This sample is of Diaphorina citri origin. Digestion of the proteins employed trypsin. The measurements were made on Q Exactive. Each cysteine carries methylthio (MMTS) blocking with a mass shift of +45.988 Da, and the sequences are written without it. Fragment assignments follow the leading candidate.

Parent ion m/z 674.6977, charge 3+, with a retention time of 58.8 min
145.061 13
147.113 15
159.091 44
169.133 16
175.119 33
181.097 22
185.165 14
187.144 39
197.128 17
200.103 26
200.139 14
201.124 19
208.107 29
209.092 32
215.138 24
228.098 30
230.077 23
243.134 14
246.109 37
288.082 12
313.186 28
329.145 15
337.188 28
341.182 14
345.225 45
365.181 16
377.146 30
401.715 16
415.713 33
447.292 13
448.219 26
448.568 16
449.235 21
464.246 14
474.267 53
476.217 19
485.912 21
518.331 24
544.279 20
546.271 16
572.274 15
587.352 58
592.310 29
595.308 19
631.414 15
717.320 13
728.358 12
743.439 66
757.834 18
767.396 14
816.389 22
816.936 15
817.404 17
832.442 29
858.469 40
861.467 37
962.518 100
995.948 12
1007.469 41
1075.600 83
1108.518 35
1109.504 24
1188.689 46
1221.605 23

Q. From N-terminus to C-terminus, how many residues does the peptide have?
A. 19 residues in total.

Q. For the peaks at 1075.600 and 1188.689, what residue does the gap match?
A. Peak-to-peak difference 113.089; matches leucine or isoleucine (L/I), residue mass 113.084.

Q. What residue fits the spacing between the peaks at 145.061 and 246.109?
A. Delta = 101.048; match: threonine (T) (residue mass 101.048).

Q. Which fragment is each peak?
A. 147.113 y1 +K, 447.292 y4 +TAK, 518.331 y5 +A, 631.414 y6 +I, 861.467 y8 +DD, 962.518 y9 +T, 1075.600 y10 +I, 1188.689 y11 +L, 832.442 y15++, 145.061 b2 +SG, 246.109 b3 +T, 228.098 b3-H2O, 341.182 b4-H2O, 717.320 b7-H2O, 816.389 b8-H2O, 329.145 int(DNV), 377.146 int(FDN), 476.217 int(FDNV)

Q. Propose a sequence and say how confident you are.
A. SGTIFDNVLITDDIATAKK
Posterior probability: 0.99
Runners-up: none in contention